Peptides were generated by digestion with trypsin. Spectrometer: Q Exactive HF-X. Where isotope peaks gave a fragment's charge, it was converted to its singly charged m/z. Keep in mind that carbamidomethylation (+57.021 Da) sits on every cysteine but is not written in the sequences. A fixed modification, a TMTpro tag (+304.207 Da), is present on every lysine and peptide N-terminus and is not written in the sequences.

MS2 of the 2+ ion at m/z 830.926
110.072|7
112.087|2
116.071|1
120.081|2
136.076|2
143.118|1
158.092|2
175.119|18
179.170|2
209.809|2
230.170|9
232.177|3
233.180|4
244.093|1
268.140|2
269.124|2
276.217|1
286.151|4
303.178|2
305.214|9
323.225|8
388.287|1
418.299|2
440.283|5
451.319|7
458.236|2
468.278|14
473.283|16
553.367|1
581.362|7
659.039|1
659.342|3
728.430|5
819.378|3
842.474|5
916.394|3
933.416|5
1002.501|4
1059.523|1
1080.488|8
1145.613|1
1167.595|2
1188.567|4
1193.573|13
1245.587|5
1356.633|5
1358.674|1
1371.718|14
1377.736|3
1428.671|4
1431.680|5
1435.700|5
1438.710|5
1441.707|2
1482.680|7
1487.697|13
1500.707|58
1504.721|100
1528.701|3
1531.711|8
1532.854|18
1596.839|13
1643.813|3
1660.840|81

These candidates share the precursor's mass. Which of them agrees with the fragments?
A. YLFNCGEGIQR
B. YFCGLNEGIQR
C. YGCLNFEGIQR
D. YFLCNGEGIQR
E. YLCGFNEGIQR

A, sequence YLFNCGEGIQR. Matching b and y ions: 17 for A, 9 for B, 9 for C, 13 for D and 11 for E.

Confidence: 0.99
Interpreted peaks: immonium R-NH3 = 112.087, immonium F = 120.081, immonium Y = 136.076, y1-NH3 = 158.092, y1 = 175.119, int. GEG = 244.093, y2-NH3 = 286.151, y2 = 303.178, whole tag = 305.214, a1 = 440.283, b1 = 468.278, y4 = 473.283, a2 = 553.367, b2 = 581.362, y6 = 659.342, b3 = 728.430, y7 = 819.378, b4 = 842.474, y8-NH3 = 916.394, y8 = 933.416, b5 = 1002.501, b6 = 1059.523, y9 = 1080.488, b7 = 1188.567, y10 = 1193.573, b8 = 1245.587, b9 = 1358.674, prec = 1660.840